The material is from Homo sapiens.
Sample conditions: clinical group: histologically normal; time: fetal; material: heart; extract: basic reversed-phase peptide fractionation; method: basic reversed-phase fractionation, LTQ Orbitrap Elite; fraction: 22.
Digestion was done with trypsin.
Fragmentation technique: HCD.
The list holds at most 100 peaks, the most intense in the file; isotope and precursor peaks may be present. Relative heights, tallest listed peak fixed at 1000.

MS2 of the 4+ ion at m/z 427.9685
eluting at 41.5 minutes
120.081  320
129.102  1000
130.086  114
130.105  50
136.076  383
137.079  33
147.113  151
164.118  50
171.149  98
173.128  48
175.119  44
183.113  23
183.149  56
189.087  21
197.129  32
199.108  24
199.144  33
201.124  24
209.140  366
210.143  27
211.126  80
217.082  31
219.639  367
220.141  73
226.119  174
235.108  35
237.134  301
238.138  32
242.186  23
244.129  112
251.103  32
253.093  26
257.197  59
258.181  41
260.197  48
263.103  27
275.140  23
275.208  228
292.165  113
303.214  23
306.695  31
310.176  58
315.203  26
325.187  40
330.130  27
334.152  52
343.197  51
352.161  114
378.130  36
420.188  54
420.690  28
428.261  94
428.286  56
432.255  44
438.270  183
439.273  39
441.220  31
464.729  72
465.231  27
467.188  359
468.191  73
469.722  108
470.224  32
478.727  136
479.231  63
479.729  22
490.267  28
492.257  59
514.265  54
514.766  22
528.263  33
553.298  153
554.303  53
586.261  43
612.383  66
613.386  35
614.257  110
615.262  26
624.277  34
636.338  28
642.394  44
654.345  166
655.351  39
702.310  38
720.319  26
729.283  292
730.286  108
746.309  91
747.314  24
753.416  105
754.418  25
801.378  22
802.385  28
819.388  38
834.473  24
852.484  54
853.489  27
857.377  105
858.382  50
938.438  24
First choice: HVDDFDKVVTDYKK
Chance of being right: 99%
Formula: C77H117N19O25
Calculated monoisotopic mass: 1707.8468 Da
Precursor mass error: -1.1 ppm
Cleavages seen: 12 of 13
Taxon: Homo sapiens
Measured neutral mass: 1707.845 Da
What each peak is:
120.081 → imm. F
129.102 → y(1)-H2O
130.086 → y(1)-NH3
130.105 → y(1)-H2O M+1
136.076 → imm. Y
137.079 → imm. Y M+1
147.113 → y(1)
171.149 → int VV-CO
173.128 → int VT-CO
183.113 → int VT-H2O
189.087 → int TD-CO
199.144 → int VV
201.124 → int VT
209.140 → a(2)
210.143 → a(2) M+1
211.126 → y(3)-NH3²⁺
217.082 → int TD
219.639 → y(3)²⁺
220.141 → y(3)²⁺ M+1
235.108 → int DF-CO
237.134 → b(2)
238.138 → b(2) M+1
244.129 → int DK
257.197 → y(2)-H2O
258.181 → y(2)-NH3
263.103 → int DF
275.208 → y(2)
292.165 → int YK
330.130 → int VDD
334.152 → b(3)-H2O
343.197 → int DKV
352.161 → b(3)
378.130 → int DDF
420.188 → b(7)-H2O²⁺
420.690 → b(7)-H2O²⁺ M+1
428.286 → int KVVT
438.270 → y(3)
439.273 → y(3) M+1
467.188 → b(4)
468.191 → b(4) M+1
469.722 → b(8)-H2O²⁺
470.224 → b(8)-H2O²⁺ M+1
478.727 → b(8)²⁺
479.231 → b(8)²⁺ M+1
479.729 → b(8)²⁺ M+2
490.267 → int FDKV
528.263 → b(9)²⁺
553.298 → y(4)
554.303 → y(4) M+1
586.261 → a(5)
614.257 → b(5)
615.262 → b(5) M+1
636.338 → y(5)-H2O
654.345 → y(5)
655.351 → y(5) M+1
729.283 → b(6)
730.286 → b(6) M+1
753.416 → y(6)
754.418 → y(6) M+1
834.473 → y(7)-H2O
852.484 → y(7)
853.489 → y(7) M+1
857.377 → b(7)
858.382 → b(7) M+1
938.438 → b(8)-H2O